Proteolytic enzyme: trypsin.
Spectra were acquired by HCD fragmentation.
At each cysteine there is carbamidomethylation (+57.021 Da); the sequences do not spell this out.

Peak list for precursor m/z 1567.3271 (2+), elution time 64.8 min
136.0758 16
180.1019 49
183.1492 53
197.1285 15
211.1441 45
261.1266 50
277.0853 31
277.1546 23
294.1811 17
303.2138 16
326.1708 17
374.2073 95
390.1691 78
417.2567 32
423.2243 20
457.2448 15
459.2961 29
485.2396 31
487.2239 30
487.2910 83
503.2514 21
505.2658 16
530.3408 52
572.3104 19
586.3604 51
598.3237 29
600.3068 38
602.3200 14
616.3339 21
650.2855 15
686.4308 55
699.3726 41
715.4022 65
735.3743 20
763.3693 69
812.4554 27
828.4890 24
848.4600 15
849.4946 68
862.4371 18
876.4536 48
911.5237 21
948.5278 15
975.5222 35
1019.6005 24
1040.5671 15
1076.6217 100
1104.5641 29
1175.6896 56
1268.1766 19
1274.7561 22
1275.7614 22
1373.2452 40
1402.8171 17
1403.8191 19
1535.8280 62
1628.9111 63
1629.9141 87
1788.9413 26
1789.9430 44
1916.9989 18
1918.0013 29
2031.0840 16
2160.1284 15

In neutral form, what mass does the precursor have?
3132.640 Da, the result of (m/z minus 1.00728) times 2.

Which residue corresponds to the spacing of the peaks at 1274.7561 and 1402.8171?
The difference is 128.0610, which corresponds to glutamine (Q), residue mass 128.0586.

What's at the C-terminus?
Lysine [K].

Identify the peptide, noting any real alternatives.
LM[+15.9949]EPIYLVEIQCPEQVVGGIYGVLNRK
Est. probability: 0.99

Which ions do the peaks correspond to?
{"303.2138": "y(2)", "417.2567": "y(3)", "530.3408": "y(4)", "686.4308": "y(6)", "849.4946": "y(7)", "1019.6005": "y(9)", "1076.6217": "y(10)", "1175.6896": "y(11)", "1274.7561": "y(12)", "1402.8171": "y(13)", "1628.9111": "y(15)", "1788.9413": "y(16)", "1916.9989": "y(17)", "261.1266": "b(2)", "390.1691": "b(3)", "487.2239": "b(4)", "600.3068": "b(5)", "763.3693": "b(6)", "876.4536": "b(7)", "975.5222": "b(8)", "1104.5641": "b(9)", "197.1285": "b(2)-CH4SO", "326.1708": "b(3)-CH4SO", "423.2243": "b(4)-CH4SO", "699.3726": "b(6)-CH4SO", "812.4554": "b(7)-CH4SO", "911.5237": "b(8)-CH4SO", "1040.5671": "b(9)-CH4SO", "572.3104": "a(5)", "735.3743": "a(6)", "848.4600": "a(7)", "183.1492": "PI-CO internal", "211.1441": "PI internal", "277.0853": "M[+15.9949]E internal", "277.1546": "IY internal", "374.2073": "PIY internal", "487.2910": "PIYL internal", "503.2514": "EPIY internal", "505.2658": "YLVE internal", "586.3604": "PIYLV internal", "715.4022": "PIYLVE internal", "136.0758": "Imm-Y", "1275.7614": "y(12) M+1", "1403.8191": "y(13) M+1", "1629.9141": "y(15) M+1", "1789.9430": "y(16) M+1", "1918.0013": "y(17) M+1"}

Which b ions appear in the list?
b2, b3, b4, b5, b6, b7, b8 and b9.